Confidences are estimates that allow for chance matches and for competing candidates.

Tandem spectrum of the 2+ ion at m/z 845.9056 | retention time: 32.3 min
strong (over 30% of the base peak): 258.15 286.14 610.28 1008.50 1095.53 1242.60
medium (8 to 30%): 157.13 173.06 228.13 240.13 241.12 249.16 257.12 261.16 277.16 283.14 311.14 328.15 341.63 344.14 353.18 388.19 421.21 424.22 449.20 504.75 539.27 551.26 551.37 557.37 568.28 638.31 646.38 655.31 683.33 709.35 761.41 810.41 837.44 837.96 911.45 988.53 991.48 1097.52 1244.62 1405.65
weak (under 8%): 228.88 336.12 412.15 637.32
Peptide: N[Deamidated]GLYFSPTTVGEYNK
Match confidence: high
Modified residues: deamidation on N1
Molecular formula: C77H111N17O26
Calculated mass: 1689.7886 Da
Cleavages seen: 11 of 14
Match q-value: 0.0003
Fragment annotation: y9 (1008.50), b3 (286.14), y10 (1095.53), y11 (1242.60), y5 (610.28), a3 (258.15), a4 (421.21), y6 (709.35), internal YF-CO (283.14), b4 (449.20), y7 (810.41), y3 (424.22), y2 (261.16), internal LY (277.16), y12 (1405.65), y9-NH3 (991.48), y10-H2O 2+ (539.27), y8 (911.45), internal YF (311.14), b2 (173.06), y9 2+ (504.75), internal LY-CO (249.16)

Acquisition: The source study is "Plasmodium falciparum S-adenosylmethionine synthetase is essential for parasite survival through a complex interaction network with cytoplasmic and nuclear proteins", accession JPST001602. The digestion used trypsin. Fragmentation by HCD.